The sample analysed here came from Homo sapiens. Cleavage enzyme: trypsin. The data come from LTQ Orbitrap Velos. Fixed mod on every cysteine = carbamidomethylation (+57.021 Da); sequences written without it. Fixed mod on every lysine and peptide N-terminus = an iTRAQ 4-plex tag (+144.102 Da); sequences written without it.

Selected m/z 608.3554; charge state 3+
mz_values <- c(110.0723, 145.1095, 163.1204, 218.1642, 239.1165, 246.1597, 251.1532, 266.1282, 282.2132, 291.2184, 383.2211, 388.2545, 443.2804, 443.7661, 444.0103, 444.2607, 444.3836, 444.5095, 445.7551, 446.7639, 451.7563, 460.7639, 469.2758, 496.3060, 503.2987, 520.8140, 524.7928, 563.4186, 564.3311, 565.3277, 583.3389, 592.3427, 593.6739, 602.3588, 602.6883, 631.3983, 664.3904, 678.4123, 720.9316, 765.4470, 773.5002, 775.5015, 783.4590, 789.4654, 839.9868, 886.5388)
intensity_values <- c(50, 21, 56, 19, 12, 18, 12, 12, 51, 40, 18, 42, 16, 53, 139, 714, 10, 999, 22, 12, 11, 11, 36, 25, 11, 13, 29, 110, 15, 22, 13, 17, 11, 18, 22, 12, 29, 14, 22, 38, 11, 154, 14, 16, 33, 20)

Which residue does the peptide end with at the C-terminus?
K, lysine.

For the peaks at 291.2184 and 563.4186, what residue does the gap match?
The separation is 272.2002, consistent with lysine (K) with an iTRAQ 4-plex tag at residue mass 272.1970.

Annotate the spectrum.
291.2184 is y(1) +K | 563.4186 is y(2) +K | 282.2132 is y(2)^2+ | 775.5015 is y(4) +PD | 388.2545 is y(4)^2+ | 520.8140 is y(6)^2+ +HQ | 564.3311 is y(7)^2+ +S | 664.3904 is y(9)^2+ +SL | 720.9316 is y(10)^2+ +L | 789.4654 is y(11)^2+ +H | 246.1597 is b(1) +T | 383.2211 is b(2) +H | 496.3060 is b(3) +L | 583.3389 is b(4) +S | 783.4590 is b(6) +LS | 460.7639 is b(7)^2+ +H | 524.7928 is b(8)^2+ +Q | 886.5388 is y(5)-NH3 | 443.2804 is y(5)-H2O^2+ | 443.7661 is y(5)-NH3^2+ | 565.3277 is b(4)-H2O | 678.4123 is b(5)-H2O | 765.4470 is b(6)-H2O | 451.7563 is b(7)-H2O^2+ | 218.1642 is a(1) | 602.3588 is p-H2O^3+ | 602.6883 is p-NH3^3+ | 110.0723 is imm. H | 145.1095 is intact tag

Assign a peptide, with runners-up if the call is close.
THLSLSHQPDKK
Confidence: 99%

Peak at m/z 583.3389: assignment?
It is b(4) at m/z 583.3389: the first 4 residues (THLS), charge 1+.

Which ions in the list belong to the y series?
y1, y2, y4, y6, y7, y9, y10 and y11.